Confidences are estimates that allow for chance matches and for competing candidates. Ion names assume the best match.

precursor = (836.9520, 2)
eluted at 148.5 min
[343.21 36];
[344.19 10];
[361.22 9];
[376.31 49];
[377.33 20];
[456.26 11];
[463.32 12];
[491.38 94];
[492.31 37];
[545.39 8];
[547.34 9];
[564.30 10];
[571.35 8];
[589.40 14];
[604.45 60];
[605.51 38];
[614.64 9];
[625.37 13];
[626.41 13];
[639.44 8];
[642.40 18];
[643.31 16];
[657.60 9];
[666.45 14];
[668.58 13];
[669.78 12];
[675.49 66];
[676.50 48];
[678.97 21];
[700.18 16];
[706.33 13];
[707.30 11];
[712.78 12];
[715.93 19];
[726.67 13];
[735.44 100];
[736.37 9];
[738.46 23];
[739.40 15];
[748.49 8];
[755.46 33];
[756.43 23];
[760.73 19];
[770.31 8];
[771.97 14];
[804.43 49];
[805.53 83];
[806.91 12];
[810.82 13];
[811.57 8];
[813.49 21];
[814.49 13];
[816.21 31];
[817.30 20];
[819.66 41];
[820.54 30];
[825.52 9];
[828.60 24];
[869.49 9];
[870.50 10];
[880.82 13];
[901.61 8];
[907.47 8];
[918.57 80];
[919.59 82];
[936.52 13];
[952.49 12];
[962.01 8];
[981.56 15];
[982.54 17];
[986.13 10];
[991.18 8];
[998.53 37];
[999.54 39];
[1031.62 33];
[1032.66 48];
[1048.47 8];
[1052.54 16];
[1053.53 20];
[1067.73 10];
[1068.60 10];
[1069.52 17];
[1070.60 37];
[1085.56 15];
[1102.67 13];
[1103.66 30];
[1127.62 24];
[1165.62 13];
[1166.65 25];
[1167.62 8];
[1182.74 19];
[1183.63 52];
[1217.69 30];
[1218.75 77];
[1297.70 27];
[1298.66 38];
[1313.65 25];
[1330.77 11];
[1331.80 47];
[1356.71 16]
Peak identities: y1+ +K(tmt) = 376.31, y2+ +D = 491.38, y3+ +I = 604.45, y4+ +A = 675.49, y5+ +E = 804.43, y6+ +N = 918.57, y7+ +L = 1031.62, y8+ +A = 1102.67, y9+ +D = 1217.69, y10+ +I = 1330.77, b3+ +NEV = 343.21, b4+ +I = 456.26, b5+ +D = 571.35, b6+ +A = 642.40, b7+ +L = 755.46, b8+ +N = 869.49, b9+ +E = 998.53, b10+ +A = 1069.52, b11+ +I = 1182.74, b12+ +D = 1297.70, b6-NH3+ = 625.37, b7-NH3+ = 738.46, b10-NH3+ = 1052.54, b11-NH3+ = 1165.62, y2+ M+1 = 492.31
Possible peptides:
  NEVIDALNEAIDK(tmt)	0.99
Modifications: a TMT 6/10/11-plex tag on K13; Molecular formula: C69[13C]4H122N17[15N]O26; Mass error: +0.7 ppm; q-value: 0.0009; Residues the ladder does not order: N1-V3

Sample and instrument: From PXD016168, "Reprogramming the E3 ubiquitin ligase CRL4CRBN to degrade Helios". The sample was taken from Homo sapiens. The study develops small-molecule molecular glues that reprogram the CRL4-CRBN E3 ligase to degrade the Treg transcription factor Helios. Global proteomics in Jurkat cells treated with DMSO (triplicate) or 1 µM of compound ALV1 or ALV2 for 4 hours assesses degradation selectivity, with all conditions multiplexed in one TMT 11-plex pool analysed as 24 fractions. Conditions of this sample: run type: fraction series; strain: Jurkat; material: cells; health: T-cell acute lymphoblastic leukemia cell line; time: 4 hours; tmt channels: vehicle (DMSO) x3, ALV1 1 µM, ALV2 1 µM; fraction: 24. Protein cleavage by trypsin. Instrument and fragmentation method: Orbitrap Fusion Lumos, CID. Fragment masses are of low resolution, good to about 0.5 m/z.